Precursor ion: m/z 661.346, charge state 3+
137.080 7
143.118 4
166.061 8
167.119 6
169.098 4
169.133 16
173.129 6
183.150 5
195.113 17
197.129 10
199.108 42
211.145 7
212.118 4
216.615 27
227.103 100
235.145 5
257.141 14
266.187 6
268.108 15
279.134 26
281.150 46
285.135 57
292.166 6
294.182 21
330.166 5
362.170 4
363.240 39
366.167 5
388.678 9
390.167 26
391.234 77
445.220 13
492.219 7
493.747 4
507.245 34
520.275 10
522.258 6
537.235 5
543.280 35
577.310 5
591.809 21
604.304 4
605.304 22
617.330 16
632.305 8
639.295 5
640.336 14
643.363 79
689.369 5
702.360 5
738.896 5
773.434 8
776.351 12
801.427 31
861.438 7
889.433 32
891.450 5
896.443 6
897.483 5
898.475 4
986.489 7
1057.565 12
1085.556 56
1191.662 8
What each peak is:
281.150  y2
507.245  y4
897.483  y8
285.135  b2
639.295  b6
776.351  b7
388.678  b7++
889.433  b8
445.220  b8++
986.489  b9
493.747  b9++
1085.556  b10
543.280  b10++
591.809  b11++
640.336  b12++
257.141  a2
861.438  a8
1057.565  a10
292.166  internal PPP
294.182  internal PVP
390.167  internal PEY
391.234  internal PVPP
492.219  internal PEGAH
520.275  internal PPVPE
605.304  internal PEGAHL
617.330  internal PPPVPE
Shortlist:
1. FHPEGAHLPVPPPVPEYV, 0.99
PTMs: none
Calculated monoisotopic mass: 1981.0098 Da
Bond coverage: 10 of 17
Residues the ladder does not order: F1-H2, P3-A6, P13-V14, P15-E16, Y17-V18

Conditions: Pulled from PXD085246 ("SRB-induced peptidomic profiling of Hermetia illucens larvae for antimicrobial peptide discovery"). The sample was obtained from Hermetia illucens. The sample: material: whole larvae; time: fifth-instar larvae, 24 h after challenge; treatment: untreated control; extract: 8 M urea lysate, ultrafiltration filtrate (peptides). No enzymatic digestion preceded the measurement of these peptides. The measurements used Q Exactive HF-X as the mass spectrometer and HCD for fragmentation.